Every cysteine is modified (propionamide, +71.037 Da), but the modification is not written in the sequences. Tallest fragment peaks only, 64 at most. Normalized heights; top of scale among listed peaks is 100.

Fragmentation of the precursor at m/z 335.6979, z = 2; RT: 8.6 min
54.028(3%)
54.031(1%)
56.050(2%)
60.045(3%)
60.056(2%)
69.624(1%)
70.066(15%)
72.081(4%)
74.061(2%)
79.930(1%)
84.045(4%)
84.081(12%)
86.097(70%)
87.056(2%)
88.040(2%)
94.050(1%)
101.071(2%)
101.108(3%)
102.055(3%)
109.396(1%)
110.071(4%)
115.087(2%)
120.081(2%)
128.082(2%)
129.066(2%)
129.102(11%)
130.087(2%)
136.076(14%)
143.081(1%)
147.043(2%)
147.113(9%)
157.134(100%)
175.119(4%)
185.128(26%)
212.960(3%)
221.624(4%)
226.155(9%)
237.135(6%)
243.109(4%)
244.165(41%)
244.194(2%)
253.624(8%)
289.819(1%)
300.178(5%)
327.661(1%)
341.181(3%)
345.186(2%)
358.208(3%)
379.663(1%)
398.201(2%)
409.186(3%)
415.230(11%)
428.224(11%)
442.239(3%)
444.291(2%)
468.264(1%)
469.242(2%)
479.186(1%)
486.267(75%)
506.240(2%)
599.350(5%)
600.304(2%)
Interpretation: ALAGNPK, confident
PTMs: none
Formula: C29H51N9O9
Precursor error: +0.4 ppm
Backbone bonds with an ion: 6 of 6
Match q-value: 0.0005
From protein: SH3 domain-binding glutamic acid-rich-like protein 3 (SH3BGRL3, Q3ZCL8)
Location: 52-58
Organism: Bos taurus
Precursor neutral mass: 669.381 Da
Order not fixed by the main ion series: none
What each peak is:
54.028(3%) n/a
54.031(1%) n/a
56.050(2%) n/a
60.045(3%) n/a
60.056(2%) n/a
69.624(1%) n/a
70.066(15%) immonium P
72.081(4%) n/a
74.061(2%) n/a
79.930(1%) n/a
84.045(4%) n/a
84.081(12%) immonium K-NH3
86.097(70%) immonium L/I
87.056(2%) immonium N
88.040(2%) n/a
94.050(1%) n/a
101.071(2%) int. AG-CO
101.108(3%) immonium K
102.055(3%) n/a
109.396(1%) n/a
110.071(4%) n/a
115.087(2%) n/a
120.081(2%) n/a
128.082(2%) n/a
129.066(2%) int. AG
129.102(11%) y1-H2O
130.087(2%) y1-NH3
136.076(14%) n/a
143.081(1%) n/a
147.043(2%) n/a
147.113(9%) y1
157.134(100%) a2
175.119(4%) n/a
185.128(26%) b2
212.960(3%) n/a
221.624(4%) n/a
226.155(9%) y2-H2O
237.135(6%) n/a
243.109(4%) int. AGN
244.165(41%) y2
244.194(2%) n/a
253.624(8%) n/a
289.819(1%) n/a
300.178(5%) y6²⁺
327.661(1%) n/a
341.181(3%) y3-NH3
345.186(2%) n/a
358.208(3%) y3
379.663(1%) n/a
398.201(2%) y4-NH3
409.186(3%) n/a
415.230(11%) y4
428.224(11%) n/a
442.239(3%) n/a
444.291(2%) n/a
468.264(1%) n/a
469.242(2%) y5-NH3
479.186(1%) n/a
486.267(75%) y5
506.240(2%) n/a
599.350(5%) y6
600.304(2%) n/a

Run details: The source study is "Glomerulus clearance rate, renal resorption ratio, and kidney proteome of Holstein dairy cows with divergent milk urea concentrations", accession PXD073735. The sample was prepared from Bos taurus. Sample conditions: strain: German Holstein; material: kidney cortex and medulla; medium: total mixed ration, 15% crude protein. The peptides come from proteins digested with trypsin. What were the spectra measured on? Q Exactive HF.